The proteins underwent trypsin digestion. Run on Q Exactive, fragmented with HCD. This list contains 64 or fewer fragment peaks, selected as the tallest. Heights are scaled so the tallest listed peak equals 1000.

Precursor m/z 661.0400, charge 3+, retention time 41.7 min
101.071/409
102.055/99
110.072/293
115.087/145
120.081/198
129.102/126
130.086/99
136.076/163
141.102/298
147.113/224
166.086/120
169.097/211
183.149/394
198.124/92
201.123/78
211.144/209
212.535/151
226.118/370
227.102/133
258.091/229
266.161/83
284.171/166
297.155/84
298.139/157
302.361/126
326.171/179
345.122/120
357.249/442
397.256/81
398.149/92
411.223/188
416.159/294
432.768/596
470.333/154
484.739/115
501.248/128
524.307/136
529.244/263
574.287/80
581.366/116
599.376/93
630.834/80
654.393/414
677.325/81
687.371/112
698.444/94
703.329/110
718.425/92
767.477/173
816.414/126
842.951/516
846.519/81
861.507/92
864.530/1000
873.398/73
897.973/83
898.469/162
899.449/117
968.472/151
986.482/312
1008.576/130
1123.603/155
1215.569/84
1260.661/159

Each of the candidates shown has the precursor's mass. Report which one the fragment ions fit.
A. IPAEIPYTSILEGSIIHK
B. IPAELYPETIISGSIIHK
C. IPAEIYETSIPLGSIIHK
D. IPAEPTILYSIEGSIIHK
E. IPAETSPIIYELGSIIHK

Option C. Ion matches (b and y): 7 for A, 8 for B, 12 for C, 6 for D and 7 for E.

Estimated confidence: confident
Ions assigned: 102.055 = Imm-E | 110.072 = Imm-H | 129.102 = y1-H2O | 130.086 = y1-NH3 | 136.076 = Imm-Y | 141.102 = int PA-CO | 147.113 = y1 | 169.097 = int PA | 183.149 = a2 | 201.123 = int SI | 211.144 = b2 | 266.161 = y2-H2O | 284.171 = y2 | 298.139 = int PAE | 397.256 = y3 | 411.223 = b4 | 432.768 = y8^2 | 524.307 = b5 | 574.287 = int PAEIY | 581.366 = int PLGSII | 654.393 = y6 | 687.371 = b6 | 703.329 = int PAEIYE | 767.477 = y7 | 816.414 = b7 | 846.519 = y8-H2O | 864.530 = y8 | 899.449 = b8-H2O | 986.482 = b9-H2O